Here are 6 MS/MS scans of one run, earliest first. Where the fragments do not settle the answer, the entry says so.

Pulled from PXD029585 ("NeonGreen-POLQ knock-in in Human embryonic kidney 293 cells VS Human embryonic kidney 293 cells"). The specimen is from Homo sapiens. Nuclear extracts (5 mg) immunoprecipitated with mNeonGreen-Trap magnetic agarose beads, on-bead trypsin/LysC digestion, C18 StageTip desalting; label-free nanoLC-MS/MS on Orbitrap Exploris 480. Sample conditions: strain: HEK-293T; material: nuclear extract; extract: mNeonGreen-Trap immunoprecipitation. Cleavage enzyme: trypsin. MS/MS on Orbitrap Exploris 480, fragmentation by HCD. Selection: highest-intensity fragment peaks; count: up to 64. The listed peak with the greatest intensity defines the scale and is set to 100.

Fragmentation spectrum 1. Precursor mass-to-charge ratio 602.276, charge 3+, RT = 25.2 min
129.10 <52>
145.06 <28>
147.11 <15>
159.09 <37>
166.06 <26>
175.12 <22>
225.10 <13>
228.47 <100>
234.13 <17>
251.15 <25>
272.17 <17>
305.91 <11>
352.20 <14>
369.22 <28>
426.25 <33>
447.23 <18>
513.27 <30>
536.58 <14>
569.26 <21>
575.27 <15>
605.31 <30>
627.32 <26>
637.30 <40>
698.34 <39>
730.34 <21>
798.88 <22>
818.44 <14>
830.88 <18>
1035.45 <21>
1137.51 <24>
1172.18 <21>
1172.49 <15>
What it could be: {"SGSNWGR(me2)GSNM(ox)NSGPPR": "80%"}
Ion assignments: 175.12 [y_1+], 272.17 [y_2+], 369.22 [y_3+], 426.25 [y_4+], 513.27 [y_5+], 627.32 [y_6+], 637.30 [y_12++], 730.34 [y_13++], 830.88 [y_15++], 145.06 [b_2+], 352.20 [y_3-NH3+], 605.31 [y_12-CH4SO++], 698.34 [y_13-CH4SO++], 798.88 [y_15-CH4SO++], 159.09 [immonium W]

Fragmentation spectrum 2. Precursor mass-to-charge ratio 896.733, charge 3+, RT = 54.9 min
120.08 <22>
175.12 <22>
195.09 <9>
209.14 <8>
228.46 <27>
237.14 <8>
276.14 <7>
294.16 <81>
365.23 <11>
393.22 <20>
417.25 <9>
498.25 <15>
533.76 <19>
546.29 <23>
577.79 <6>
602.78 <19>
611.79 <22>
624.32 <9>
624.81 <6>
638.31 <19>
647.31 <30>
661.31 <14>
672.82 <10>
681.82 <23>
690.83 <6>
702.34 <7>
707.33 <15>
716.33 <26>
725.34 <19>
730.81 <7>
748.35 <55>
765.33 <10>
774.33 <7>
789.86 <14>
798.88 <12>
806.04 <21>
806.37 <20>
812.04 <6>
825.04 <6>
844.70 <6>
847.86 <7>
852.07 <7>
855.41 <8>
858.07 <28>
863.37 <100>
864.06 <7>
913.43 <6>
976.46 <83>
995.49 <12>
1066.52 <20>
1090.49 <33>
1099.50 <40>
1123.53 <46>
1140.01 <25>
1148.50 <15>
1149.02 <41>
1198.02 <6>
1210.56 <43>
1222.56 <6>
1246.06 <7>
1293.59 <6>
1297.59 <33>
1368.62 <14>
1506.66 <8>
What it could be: {"VGHVTERTDASS(ph)ASSFLDSDELER": "60%", "VGHVTERTDAS(ph)SASSFLDSDELER": "35%"}
The fragments leave the site open.
Ion assignments, taking the likeliest candidate: 175.12 [y_1+], 417.25 [y_3+], 546.29 [y_4+], 661.31 [y_5+], 748.35 [y_6+], 863.37 [y_7+], 976.46 [y_8+], 1123.53 [y_9+], 1210.56 [y_10+], 1297.59 [y_11+], 1368.62 [y_12+], 1198.02 [y_21++], 844.70 [y_22+++], 294.16 [b_3+], 393.22 [b_4+], 995.49 [b_9+], 498.25 [b_9++], 1066.52 [b_10+], 533.76 [b_10++], 1099.50 [y_20-H3PO4++], 1149.02 [y_21-H3PO4++], 1246.06 [y_23-H3PO4++], 276.14 [b_3-H2O+], 611.79 [b_12-H3PO4++], 647.31 [b_13-H3PO4++], 690.83 [b_14-H3PO4++], 730.81 [b_14-H2O++], 774.33 [b_15-H2O++], 847.86 [b_16-H2O++], 365.23 [a_4+], 195.09 [int GH], 209.14 [int HV-CO], 237.14 [int HV], 120.08 [immonium F]

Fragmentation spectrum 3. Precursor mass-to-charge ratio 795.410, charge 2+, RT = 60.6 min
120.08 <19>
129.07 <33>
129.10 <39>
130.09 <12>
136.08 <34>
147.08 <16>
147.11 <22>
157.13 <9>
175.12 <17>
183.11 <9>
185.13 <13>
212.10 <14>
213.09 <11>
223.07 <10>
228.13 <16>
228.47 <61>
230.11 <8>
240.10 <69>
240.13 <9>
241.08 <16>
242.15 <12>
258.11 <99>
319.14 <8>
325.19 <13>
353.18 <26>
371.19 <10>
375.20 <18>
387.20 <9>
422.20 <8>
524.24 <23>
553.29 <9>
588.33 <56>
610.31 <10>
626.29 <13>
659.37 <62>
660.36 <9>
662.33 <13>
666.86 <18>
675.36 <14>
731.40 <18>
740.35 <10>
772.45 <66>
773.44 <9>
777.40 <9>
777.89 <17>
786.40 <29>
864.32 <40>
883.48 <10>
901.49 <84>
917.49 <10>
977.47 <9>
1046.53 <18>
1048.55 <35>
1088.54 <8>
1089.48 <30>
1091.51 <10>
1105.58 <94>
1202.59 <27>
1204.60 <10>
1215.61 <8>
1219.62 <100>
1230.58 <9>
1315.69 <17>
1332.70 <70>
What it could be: {"EQLNGFELAGRPMK": "99%"}
Ion assignments: 147.11 [y_1+], 375.20 [y_3+], 588.33 [y_5+], 659.37 [y_6+], 772.45 [y_7+], 901.49 [y_8+], 1048.55 [y_9+], 1105.58 [y_10+], 553.29 [y_10++], 1219.62 [y_11+], 610.31 [y_11++], 1332.70 [y_12+], 666.86 [y_12++], 258.11 [b_2+], 371.19 [b_3+], 1215.61 [b_11+], 129.10 [y_1-H2O+], 130.09 [y_1-NH3+], 883.48 [y_8-H2O+], 1202.59 [y_11-NH3+], 1315.69 [y_12-NH3+], 240.10 [b_2-H2O+], 241.08 [b_2-NH3+], 353.18 [b_3-H2O+], 524.24 [b_5-H2O+], 230.11 [a_2+], 786.40 [prec-H2O++], 129.07 [int AG], 157.13 [int LA-CO], 185.13 [int LA], 228.13 [int LN], 242.15 [int QL], 319.14 [int NGF], 120.08 [immonium F]

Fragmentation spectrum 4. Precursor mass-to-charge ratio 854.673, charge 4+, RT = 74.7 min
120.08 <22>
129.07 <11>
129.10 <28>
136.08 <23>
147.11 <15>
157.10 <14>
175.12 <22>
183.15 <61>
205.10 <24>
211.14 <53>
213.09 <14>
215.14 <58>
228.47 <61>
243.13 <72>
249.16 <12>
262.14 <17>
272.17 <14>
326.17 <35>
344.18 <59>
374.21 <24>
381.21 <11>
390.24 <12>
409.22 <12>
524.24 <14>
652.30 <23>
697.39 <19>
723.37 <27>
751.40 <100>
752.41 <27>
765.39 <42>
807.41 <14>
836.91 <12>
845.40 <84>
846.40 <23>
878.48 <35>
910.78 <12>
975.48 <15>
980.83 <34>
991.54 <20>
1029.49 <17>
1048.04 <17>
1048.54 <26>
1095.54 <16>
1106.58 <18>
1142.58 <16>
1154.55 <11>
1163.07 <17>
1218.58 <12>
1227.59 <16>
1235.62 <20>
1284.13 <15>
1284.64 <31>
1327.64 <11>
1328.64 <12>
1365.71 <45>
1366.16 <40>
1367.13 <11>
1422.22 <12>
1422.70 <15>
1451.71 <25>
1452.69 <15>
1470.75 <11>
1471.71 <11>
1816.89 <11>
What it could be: {"LETMPLYLEDDIRPDIKDDIYDPTYKDK selected as M+1": "99%"}
Ion assignments: 147.11 [y_1+], 262.14 [y_2+], 390.24 [y_3+], 751.40 [y_6+], 1029.49 [y_8+], 1142.58 [y_9+], 807.41 [y_13++], 1048.04 [y_17++], 1163.07 [y_19++], 1227.59 [y_20++], 1284.13 [y_21++], 910.78 [y_22+++], 1422.22 [y_23++], 1470.75 [y_24++], 980.83 [y_24+++], 243.13 [b_2+], 344.18 [b_3+], 129.10 [y_1-H2O+], 1154.55 [y_19-NH3++], 1218.58 [y_20-H2O++], 326.17 [b_3-H2O+], 1422.70 [b_24-H2O++], 215.14 [a_2+], 374.21 [int PLY], 136.08 [immonium Y], 1048.54 [y_17++ isotope], 1284.64 [y_21++ isotope]

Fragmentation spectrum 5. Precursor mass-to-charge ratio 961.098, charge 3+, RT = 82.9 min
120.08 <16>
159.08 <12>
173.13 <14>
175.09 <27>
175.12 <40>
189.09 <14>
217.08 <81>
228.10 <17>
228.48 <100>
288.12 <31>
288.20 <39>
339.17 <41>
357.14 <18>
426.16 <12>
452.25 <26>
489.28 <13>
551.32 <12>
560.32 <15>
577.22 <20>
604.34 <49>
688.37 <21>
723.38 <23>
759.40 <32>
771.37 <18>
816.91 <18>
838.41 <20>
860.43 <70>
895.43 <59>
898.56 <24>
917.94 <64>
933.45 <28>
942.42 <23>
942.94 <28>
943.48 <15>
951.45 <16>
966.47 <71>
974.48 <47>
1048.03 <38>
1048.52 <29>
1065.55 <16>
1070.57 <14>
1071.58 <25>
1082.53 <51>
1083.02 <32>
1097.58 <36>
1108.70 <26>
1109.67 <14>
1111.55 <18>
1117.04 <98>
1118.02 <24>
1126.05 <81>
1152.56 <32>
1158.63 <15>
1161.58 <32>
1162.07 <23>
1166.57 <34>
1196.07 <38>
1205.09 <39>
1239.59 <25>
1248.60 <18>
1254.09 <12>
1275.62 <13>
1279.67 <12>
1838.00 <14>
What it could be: {"TDASSASS(ph)FLDSDELERTGIDLGTTGR": "90%", "TDASSAS(ph)SFLDSDELERTGIDLGTTGR": "5%"}
The fragments leave the site open.
Ion assignments, taking the likeliest candidate: 175.12 [y_1+], 604.34 [y_6+], 759.40 [y_14++], 816.91 [y_15++], 860.43 [y_16++], 917.94 [y_17++], 974.48 [y_18++], 1048.03 [y_19++], 217.08 [b_2+], 288.12 [b_3+], 1082.53 [y_20-H3PO4++], 1126.05 [y_21-H3PO4++], 1205.09 [y_23-H3PO4++], 1248.60 [y_24-H3PO4++], 357.14 [b_4-H2O+], 189.09 [a_2+], 120.08 [immonium F]

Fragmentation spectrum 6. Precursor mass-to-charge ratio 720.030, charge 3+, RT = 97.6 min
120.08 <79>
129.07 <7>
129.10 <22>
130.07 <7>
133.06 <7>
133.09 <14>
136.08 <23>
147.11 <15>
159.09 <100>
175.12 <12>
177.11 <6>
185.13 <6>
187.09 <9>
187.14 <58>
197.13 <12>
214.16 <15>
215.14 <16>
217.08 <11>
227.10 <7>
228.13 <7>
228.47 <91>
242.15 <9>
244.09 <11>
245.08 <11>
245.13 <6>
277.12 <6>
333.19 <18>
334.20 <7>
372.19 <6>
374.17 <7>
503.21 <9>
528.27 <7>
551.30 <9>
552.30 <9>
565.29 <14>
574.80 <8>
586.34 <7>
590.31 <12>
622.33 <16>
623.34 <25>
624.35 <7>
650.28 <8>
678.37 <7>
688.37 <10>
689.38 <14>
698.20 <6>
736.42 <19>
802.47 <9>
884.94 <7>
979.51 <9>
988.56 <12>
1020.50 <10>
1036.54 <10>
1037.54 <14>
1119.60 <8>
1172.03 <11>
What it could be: {"QLFPEFEFMWLVDEAKK selected as M+1": "99%"}
Ion assignments: 147.11 [y_1+], 590.31 [y_5+], 689.38 [y_6+], 802.47 [y_7+], 988.56 [y_8+], 1119.60 [y_9+], 884.94 [y_14++], 242.15 [b_2+], 129.10 [y_1-H2O+], 551.30 [y_9-H2O++], 372.19 [b_3-NH3+], 1020.50 [b_8-H2O+], 214.16 [a_2+], 374.17 [int FPE], 503.21 [int PEFE], 120.08 [immonium F], 159.09 [immonium W]